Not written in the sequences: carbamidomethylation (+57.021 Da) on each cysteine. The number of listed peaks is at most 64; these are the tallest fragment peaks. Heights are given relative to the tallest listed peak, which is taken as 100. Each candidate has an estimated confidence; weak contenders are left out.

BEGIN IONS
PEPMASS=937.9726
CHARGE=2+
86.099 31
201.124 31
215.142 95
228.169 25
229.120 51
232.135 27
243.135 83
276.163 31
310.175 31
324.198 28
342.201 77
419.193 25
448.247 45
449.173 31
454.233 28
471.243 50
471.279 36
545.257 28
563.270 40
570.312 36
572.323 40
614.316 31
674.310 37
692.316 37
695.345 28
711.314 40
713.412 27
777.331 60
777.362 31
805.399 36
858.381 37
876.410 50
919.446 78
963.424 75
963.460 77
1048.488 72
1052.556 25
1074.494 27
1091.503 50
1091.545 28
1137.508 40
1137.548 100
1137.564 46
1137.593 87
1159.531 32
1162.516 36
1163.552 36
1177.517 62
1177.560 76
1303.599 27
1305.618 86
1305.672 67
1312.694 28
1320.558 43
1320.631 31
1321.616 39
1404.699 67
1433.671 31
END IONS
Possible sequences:
#1 EIVEVKEENIEDATEK | 0.99
Modified residues: none; Chemical formula: C79H131N19O33; Calculated mass: 1873.9157 Da; Mass error: +8.0 ppm; Backbone bonds with an ion: 11 of 15; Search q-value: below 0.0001; Protein: High mobility group nucleosome-binding domain-containing protein 5 (HMGN5, P82970); Order not shown by the fragments: E1-I2, A13-K16
Annotated peaks:
mz,ion
86.099,imm(L/I)
215.142,a2
243.135,b2
324.198,b3-H2O
342.201,b3
448.247,y4
471.243,b4
545.257,y5-H2O
563.270,y5
570.312,b5
674.310,y6-H2O
692.316,y6
805.399,y7
919.446,y8
1048.488,y9
1159.531,y10-H2O
1177.517,y10
1305.618,y11
1312.694,b11
1404.699,y12

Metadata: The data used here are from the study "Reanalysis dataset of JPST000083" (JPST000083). The sample derives from Homo sapiens. Recorded for this sample: strain: 414C2 induced pluripotent stem cell line; material: cells. The peptides result from digestion with trypsin. Instrument = TripleTOF 5600.